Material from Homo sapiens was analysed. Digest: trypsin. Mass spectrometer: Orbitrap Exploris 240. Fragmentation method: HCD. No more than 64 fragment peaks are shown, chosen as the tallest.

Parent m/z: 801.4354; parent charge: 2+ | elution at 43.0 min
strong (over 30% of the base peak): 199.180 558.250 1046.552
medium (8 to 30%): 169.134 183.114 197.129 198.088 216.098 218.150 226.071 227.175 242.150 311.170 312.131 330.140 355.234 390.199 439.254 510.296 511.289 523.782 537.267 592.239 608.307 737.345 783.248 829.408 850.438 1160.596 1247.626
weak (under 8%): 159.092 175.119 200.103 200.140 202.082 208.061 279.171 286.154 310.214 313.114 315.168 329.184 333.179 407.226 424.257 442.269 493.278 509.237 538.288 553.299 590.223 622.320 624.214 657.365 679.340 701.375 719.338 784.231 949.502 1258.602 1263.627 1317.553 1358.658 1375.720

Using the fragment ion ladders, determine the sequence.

Neutral mass 1600.856 Da (precursor m/z 801.4354, 2+).

The y series is read from the C-terminus and starts from water plus a proton (19.018):
y2 218.150: +199.132 = perhaps A + K (order unknown)
y3 333.179: +115.029 = tentatively D
y4 390.199: +57.020 = G
y5 537.267: +147.068 = F
y6 608.307: +71.040 = A
y7 737.345: +129.038 = E
y8 850.438: +113.093 = L/I
y9 949.502: +99.064 = V
y10 1046.552: +97.050 = P
y11 1160.596: +114.044 = N
y12 1247.626: +87.030 = S
Gap from the last y ion to MH+: 354.24 = a stretch of undetermined residues

For the b series, read from the N-terminus and start from a proton (1.007):
b2 227.175: +226.168 = tentatively L/I + L/I
b3 355.234: +128.059 = Q
b4 442.269: +87.035 = S

The steps fix [226.168 Da]QSNPVLEAFG[115.029 Da][199.132 Da], where a mass stands for residues that they leave open. Each L may be isoleucine.

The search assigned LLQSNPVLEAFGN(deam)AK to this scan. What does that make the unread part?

LL weighs 226.168, for the gap of 226.168.
N(deam) weighs 115.027, for the gap of 115.029.
AK weighs 199.132, for the gap of 199.132.
Whole peptide: calculated 1600.846 Da, measured 1600.856.

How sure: 99%
Interpreted peaks:
| m/z | ion |
|---|---|
| 169.134 | internal PV-CO |
| 197.129 | internal PV |
| 198.088 | internal QS-H2O |
| 199.180 | a2 |
| 200.140 | y2-H2O |
| 202.082 | internal SN |
| 216.098 | internal QS |
| 218.150 | y2 |
| 227.175 | b2 |
| 242.150 | internal LQ |
| 310.214 | internal PVL |
| 311.170 | internal NPV |
| 312.131 | internal QSN-H2O |
| 315.168 | y3-H2O |
| 329.184 | internal LQS |
| 330.140 | internal QSN |
| 333.179 | y3 |
| 355.234 | b3 |
| 390.199 | y4 |
| 424.257 | b4-H2O |
| 439.254 | internal PVLE |
| 442.269 | b4 |
| 510.296 | internal PVLEA |
| 523.782 | y10++ |
| 537.267 | y5 |
| 608.307 | y6 |
| 657.365 | internal PVLEAF |
| 679.340 | y13-H2O++ |
| 719.338 | y7-H2O |
| 737.345 | y7 |
| 850.438 | y8 |
| 949.502 | y9 |
| 1046.552 | y10 |
| 1160.596 | y11 |
| 1247.626 | y12 |
| 1358.658 | y13-NH3 |